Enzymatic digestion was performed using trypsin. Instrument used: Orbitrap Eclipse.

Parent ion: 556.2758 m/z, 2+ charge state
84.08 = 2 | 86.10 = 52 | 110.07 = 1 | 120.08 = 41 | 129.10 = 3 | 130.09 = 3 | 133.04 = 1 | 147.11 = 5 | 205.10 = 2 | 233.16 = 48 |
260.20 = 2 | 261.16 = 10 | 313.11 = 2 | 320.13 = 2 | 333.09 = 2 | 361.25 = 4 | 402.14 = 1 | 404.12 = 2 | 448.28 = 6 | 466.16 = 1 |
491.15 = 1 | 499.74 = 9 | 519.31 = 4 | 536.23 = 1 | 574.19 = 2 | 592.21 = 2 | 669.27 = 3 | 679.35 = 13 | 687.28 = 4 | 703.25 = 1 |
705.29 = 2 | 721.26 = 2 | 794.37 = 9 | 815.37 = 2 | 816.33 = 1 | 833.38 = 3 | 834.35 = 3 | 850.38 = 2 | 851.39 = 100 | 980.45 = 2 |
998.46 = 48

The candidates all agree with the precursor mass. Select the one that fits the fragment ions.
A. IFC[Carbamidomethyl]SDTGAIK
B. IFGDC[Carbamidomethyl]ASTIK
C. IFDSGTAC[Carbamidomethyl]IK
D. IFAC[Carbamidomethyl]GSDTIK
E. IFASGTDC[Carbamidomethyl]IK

The answer is B, IFGDC[Carbamidomethyl]ASTIK.

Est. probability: 99%
Fragment matches:
* 147.11 = y1
* 260.20 = y2
* 361.25 = y3
* 448.28 = y4
* 519.31 = y5
* 679.35 = y6
* 794.37 = y7
* 851.39 = y8
* 998.46 = y9
* 499.74 = y9++
* 261.16 = b2
* 129.10 = y1-H2O
* 130.09 = y1-NH3
* 833.38 = y8-H2O
* 980.45 = y9-H2O
* 834.35 = b8-H2O
* 233.16 = a2
* 205.10 = internal FG
* 320.13 = internal FGD
* 333.09 = internal GDC[Carbamidomethyl]
* 404.12 = internal GDC[Carbamidomethyl]A
* 84.08 = imm. K-NH3
* 86.10 = imm. L/I
* 120.08 = imm. F
* 133.04 = imm. C(cam)